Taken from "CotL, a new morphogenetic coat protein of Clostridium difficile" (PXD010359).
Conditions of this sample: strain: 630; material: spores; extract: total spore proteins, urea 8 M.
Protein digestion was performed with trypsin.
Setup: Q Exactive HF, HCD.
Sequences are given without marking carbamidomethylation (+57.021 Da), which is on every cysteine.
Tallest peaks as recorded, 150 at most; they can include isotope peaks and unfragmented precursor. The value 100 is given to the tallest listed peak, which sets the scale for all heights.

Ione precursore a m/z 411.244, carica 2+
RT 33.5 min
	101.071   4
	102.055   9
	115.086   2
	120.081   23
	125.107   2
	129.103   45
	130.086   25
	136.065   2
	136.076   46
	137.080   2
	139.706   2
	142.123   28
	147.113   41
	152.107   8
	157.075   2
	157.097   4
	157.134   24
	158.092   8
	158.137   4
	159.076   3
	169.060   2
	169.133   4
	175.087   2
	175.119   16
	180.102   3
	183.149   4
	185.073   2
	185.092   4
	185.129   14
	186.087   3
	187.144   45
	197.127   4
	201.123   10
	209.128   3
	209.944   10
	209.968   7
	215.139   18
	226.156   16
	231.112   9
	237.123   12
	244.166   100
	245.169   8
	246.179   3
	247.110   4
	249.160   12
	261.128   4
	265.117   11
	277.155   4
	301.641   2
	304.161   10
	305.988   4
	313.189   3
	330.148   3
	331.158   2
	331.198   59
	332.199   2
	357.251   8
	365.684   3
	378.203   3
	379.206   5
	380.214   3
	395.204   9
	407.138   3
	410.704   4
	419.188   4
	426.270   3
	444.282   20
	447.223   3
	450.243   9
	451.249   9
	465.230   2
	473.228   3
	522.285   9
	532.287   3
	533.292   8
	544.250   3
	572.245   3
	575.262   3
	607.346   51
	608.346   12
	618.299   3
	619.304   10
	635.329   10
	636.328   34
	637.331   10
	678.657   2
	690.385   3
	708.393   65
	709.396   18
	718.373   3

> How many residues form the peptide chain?
Peptide length = 7 residues.

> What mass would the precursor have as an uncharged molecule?
820.473 Da; that is (m/z − 1.00728) times 2.

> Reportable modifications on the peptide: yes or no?
No.

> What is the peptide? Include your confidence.
ITYISPK
Chance of being right: 0.99
Other candidates: none close

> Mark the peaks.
{"129.103": "y1-H2O", "130.086": "y1-NH3", "136.076": "Imm-Y", "137.080": "Imm-Y iso1", "147.113": "y1", "157.097": "internal-SP-CO", "185.092": "internal-SP", "187.144": "a2", "197.127": "b2-H2O", "201.123": "internal-IS", "215.139": "b2", "226.156": "y2-H2O", "237.123": "internal-TY-CO", "244.166": "y2", "245.169": "y2 iso1", "247.110": "internal-TY-H2O", "249.160": "internal-YI-CO", "265.117": "internal-TY", "277.155": "internal-YI", "313.189": "y3-H2O", "331.198": "y3", "332.199": "y3 iso1", "378.203": "b3", "426.270": "y4-H2O", "444.282": "y4", "607.346": "y5", "608.346": "y5 iso1", "690.385": "y6-H2O", "708.393": "y6", "709.396": "y6 iso1"}

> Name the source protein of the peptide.
Ethanolamine reactivating factor for ammonia lyase eutBC (eutA, Q187M4), residues 189 to 195.

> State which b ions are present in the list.
b2 and b3.